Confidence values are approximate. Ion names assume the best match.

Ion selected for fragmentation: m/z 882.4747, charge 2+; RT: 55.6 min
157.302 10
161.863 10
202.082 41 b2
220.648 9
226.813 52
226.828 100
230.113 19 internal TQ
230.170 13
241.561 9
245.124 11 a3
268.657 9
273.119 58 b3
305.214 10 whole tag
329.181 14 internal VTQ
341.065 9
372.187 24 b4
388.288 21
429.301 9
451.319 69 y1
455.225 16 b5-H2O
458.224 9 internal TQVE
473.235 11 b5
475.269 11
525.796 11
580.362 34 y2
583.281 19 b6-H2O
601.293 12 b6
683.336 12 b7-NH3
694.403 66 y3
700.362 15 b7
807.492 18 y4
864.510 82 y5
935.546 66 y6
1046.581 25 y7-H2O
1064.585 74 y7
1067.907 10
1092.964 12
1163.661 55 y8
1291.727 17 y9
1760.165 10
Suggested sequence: NSAVTQVEAGLNEK(tmtpro), 0.99
Calculated monoisotopic mass: 1762.9386 Da | Precursor mass error: -2.1 ppm | Matched intensity: 72% | Cleavages seen: 12 of 13 | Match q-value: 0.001 | Residues the ladder does not order: N1-S2

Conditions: Proteins were digested with trypsin. Instrument | Orbitrap Fusion Lumos.